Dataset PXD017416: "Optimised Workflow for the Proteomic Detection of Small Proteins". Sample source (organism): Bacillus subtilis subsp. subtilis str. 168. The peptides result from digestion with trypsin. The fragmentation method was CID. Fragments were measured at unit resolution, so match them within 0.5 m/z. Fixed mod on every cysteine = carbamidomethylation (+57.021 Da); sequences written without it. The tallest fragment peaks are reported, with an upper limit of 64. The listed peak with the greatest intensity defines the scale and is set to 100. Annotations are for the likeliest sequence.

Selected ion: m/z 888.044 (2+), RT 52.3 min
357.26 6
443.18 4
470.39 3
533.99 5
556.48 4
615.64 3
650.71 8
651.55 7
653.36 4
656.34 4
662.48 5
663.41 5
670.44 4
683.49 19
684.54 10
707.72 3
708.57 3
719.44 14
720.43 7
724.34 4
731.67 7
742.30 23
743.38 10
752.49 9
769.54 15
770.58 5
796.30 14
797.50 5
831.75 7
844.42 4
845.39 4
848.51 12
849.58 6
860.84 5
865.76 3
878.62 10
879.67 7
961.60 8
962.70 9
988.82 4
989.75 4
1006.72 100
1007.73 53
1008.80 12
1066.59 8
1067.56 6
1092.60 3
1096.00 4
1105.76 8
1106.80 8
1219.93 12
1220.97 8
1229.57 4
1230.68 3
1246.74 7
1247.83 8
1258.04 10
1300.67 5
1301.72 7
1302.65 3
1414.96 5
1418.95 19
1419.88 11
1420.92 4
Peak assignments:
y3 +PLK: 357.26
y4 +I: 470.39
y6 +GR: 683.49
y9 +PLL: 1006.72
y10 +V: 1105.76
y11 +N: 1219.93
y13^2 +EL: 731.67
y15^2 +AE: 831.75
b4: 443.18
b5 +L: 556.48
b6 +N: 670.44
b7 +V: 769.54
b10 +PLL: 1092.60
b13 +GRI: 1418.95
y9-NH3: 989.75
b6-NH3: 653.36
b7-NH3: 752.49
b8-H2O: 848.51
b9-H2O: 961.60
b9-NH3: 962.70
y14^2 or y7: 796.30
y6 isotope: 684.54
b7 isotope: 770.58
y9 isotope: 1007.73
y11 isotope: 1220.97
b13 isotope: 1419.88
Match: LAEELNVPLLGRIPLK
Match confidence: very strong, 99%
Modifications: none; Calculated mass: 1774.0717 Da; Intensity explained: 59%; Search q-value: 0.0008; Source protein: Iron-sulfur cluster carrier protein (salA, P50863); Residues: 298-313; Taxon: Bacillus subtilis; Measured neutral mass: 1774.073 Da; Residues whose order the peaks leave open: A2-E3, P8-L10, G11-R12, P14-K16